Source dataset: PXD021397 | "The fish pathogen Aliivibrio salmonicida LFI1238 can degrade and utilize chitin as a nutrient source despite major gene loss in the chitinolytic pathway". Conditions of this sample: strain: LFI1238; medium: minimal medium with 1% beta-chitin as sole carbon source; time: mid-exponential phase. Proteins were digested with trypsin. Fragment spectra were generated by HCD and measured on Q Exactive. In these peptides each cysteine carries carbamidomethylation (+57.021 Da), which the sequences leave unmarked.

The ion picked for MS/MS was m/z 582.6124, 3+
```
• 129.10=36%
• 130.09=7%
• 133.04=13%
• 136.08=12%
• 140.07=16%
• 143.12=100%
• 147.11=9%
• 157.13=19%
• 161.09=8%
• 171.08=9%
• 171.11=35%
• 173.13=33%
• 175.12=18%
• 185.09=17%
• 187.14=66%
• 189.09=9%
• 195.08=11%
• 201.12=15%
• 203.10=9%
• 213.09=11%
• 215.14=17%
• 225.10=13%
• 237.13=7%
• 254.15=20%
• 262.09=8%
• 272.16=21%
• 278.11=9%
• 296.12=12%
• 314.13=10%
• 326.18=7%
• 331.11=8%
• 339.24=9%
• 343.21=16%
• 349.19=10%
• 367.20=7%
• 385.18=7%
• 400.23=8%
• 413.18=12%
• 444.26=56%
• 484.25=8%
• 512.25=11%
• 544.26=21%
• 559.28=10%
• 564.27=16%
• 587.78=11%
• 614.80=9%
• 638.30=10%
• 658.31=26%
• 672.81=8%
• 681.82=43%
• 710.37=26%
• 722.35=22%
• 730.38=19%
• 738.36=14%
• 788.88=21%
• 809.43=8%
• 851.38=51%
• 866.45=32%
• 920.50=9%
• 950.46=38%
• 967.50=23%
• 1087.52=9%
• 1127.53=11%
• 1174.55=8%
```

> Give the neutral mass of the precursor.
Mass (neutral) 1744.815 Da, computed as (m/z − 1.00728) × 3.

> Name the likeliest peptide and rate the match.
{"ETTVSTCTGVEMFRK": "confident"}

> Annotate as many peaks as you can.
147.11: y1, 710.37: y5, 809.43: y6, 866.45: y7, 967.50: y8, 484.25: y8++, 1127.53: y9, 564.27: y9++, 614.80: y10++, 658.31: y11++, 129.10: y1-H2O, 130.09: y1-NH3, 213.09: b2-H2O, 314.13: b3-H2O, 203.10: a2, 133.04: immonium C(cam)
Probably co-isolated: GITISTSHVEYDTPAR/3 at m/z 582.96, with 171.11: b2, 175.12: y1, 272.16: b3, 343.21: y3, 444.26: y4, 559.28: y5, 722.35: y6, 851.38: y7, 950.46: y8, 1087.52: y9, 1174.55: y10